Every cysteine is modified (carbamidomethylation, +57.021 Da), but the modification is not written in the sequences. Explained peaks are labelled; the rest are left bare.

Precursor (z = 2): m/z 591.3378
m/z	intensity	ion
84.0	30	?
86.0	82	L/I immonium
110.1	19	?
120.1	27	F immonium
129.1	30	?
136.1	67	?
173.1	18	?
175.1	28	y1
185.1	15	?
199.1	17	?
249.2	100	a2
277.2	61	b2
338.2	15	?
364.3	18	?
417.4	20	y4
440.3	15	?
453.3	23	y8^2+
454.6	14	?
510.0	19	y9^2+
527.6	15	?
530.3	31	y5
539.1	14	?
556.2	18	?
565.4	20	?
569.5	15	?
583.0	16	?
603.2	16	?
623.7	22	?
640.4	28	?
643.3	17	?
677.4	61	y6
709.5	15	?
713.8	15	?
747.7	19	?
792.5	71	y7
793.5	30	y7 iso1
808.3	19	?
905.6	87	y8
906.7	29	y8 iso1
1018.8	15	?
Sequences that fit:
  YLLDFIGGKR - 99%
Modifications: none; Mass error: +0.5 ppm; Cleavages seen: 7 of 9; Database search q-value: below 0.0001; Observed mass: 1180.661 Da; Order taken from the database: G7-K9

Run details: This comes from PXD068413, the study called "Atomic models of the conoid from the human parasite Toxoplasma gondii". The sample analysed here came from Toxoplasma gondii. Proteins were proteolysed with trypsin. The measurements were made on Orbitrap Eclipse. Fragments were measured at unit resolution, so match them within 0.5 m/z.